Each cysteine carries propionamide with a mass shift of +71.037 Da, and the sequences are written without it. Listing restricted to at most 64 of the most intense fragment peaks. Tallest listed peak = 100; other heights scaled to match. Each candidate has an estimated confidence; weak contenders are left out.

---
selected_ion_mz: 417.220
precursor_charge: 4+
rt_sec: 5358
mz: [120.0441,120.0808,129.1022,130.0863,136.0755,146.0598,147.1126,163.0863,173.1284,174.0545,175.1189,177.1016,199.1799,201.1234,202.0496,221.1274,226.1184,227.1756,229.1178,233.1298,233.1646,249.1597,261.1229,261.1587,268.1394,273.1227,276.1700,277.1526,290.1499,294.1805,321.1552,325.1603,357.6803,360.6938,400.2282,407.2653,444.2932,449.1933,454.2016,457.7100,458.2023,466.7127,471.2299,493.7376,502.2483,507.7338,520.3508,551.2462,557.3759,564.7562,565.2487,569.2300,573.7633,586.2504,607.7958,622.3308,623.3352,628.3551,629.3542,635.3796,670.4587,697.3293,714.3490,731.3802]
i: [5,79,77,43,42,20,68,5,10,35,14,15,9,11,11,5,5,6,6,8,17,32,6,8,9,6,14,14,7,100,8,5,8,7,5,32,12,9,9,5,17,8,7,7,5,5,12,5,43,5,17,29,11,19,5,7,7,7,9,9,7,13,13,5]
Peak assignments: [(294.1805, "y2"), (120.0808, "immonium F"), (129.1022, "y1-H2O"), (147.1126, "y1"), (130.0863, "y1-NH3"), (407.2653, "y3"), (569.2300, "b5-NH3"), (586.2504, "b5"), (458.2023, "b7-NH3^2"), (565.2487, "b9-NH3^2"), (233.1646, "internal-IF-CO"), (276.1700, "y2-H2O"), (277.1526, "y2-NH3"), (697.3293, "b6-NH3"), (714.3490, "b6"), (520.3508, "y4"), (201.1234, "internal-DL-CO"), (573.7633, "b9^2"), (268.1394, "b2-NH3"), (454.2016, "b4-NH3"), (199.1799, "internal-LI-CO"), (635.3796, "y5"), (357.6803, "b6^2"), (466.7127, "b7^2"), (261.1587, "internal-IF"), (471.2299, "b4"), (229.1178, "internal-DL"), (227.1756, "internal-LI"), (507.7338, "b8-NH3^2"), (163.0863, "b3-NH3^2"), (564.7562, "b9-H2O^2"), (325.1603, "b3-NH3"), (457.7100, "b7-H2O^2")]
Putative peptide: QRGEDKW[Dioxidation]VDLIFK (90%)
Modified residues: dioxidation on W7 | Elemental formula: C75H116N20O23 | Bonds covered: 9 of 12 | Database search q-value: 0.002 | From protein: Elongation factor Tu, chloroplastic (tufA, A0A891ZN32) | Position in protein: 188-200 | Order not shown by the fragments: Q1-E4

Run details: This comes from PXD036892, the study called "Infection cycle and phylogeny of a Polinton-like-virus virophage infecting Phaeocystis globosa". The sample: method: Q Exactive HF. The sample was digested using trypsin. Fragmentation by HCD.